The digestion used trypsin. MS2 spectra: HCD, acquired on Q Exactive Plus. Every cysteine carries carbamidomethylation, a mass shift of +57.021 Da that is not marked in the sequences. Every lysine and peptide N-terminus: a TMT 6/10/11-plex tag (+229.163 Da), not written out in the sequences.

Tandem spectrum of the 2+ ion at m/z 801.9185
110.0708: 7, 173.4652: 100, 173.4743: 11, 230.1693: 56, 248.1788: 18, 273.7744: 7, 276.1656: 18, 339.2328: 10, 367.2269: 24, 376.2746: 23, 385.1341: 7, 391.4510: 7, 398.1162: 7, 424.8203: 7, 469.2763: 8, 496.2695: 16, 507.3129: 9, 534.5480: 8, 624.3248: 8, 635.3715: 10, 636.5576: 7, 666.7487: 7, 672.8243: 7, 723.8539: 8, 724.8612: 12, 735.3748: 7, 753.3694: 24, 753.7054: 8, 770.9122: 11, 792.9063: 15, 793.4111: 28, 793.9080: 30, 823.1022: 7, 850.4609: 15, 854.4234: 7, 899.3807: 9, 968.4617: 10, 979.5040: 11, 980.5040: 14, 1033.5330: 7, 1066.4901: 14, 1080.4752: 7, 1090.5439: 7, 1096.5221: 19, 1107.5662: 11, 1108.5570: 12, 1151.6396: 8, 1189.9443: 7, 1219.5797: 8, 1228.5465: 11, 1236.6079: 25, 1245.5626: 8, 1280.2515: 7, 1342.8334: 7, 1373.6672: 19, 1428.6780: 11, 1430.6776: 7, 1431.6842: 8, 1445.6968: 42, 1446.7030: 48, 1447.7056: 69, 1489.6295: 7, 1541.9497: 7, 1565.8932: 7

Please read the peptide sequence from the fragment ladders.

For the precursor at m/z 801.9185 in charge state 2+, the neutral mass is 1601.822 Da.

Reading the y ions from the C-terminus, with water plus a proton (19.018) as the start:
y1 376.2746: +357.2568 = K(+229.16)
y2 507.3129: +131.0383 = M
y3 635.3715: +128.0586 = Q
y5 850.4609: +215.0894 = perhaps N + T, or Q + S (order unknown)
y6 979.5040: +129.0431 = E
y7 1107.5662: +128.0622 = Q
y8 1236.6079: +129.0417 = E
Last y -> MH+ (whole peptide): 366.22 = H with the terminal +229.16

b series from the N-terminal end, starting value H+ (1.007):
b1 367.2269: +366.2196 = H with the terminal +229.16
b2 496.2695: +129.0426 = E
b3 624.3248: +128.0553 = Q
b4 753.3694: +129.0446 = E
b5 854.4234: +101.0540 = T
b6 968.4617: +114.0383 = N
b7 1096.5221: +128.0604 = Q
Interval from the last b ion to the full peptide (MH+ less H2O): 488.30 = perhaps K(+229.16) + M (order unknown)

Match = HEQETNQMK, mass (calc.) = 1601.824 Da.

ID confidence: near certain, 99%
Peak identities: [(230.1693, "cleaved tag"), (793.9080, "precursor-NH3(2+) 13C"), (793.4111, "precursor-NH3(2+)"), (1236.6079, "y8"), (753.3694, "b4"), (367.2269, "b1"), (376.2746, "y1"), (1096.5221, "b7"), (496.2695, "b2"), (792.9063, "precursor-H2O(2+)"), (850.4609, "y5"), (980.5040, "y6 13C"), (979.5040, "y6"), (1107.5662, "y7"), (968.4617, "b6"), (635.3715, "y3"), (339.2328, "a1"), (507.3129, "y2"), (624.3248, "b3"), (1219.5797, "y8-NH3"), (854.4234, "b5"), (110.0708, "H immonium"), (1090.5439, "y7-NH3")]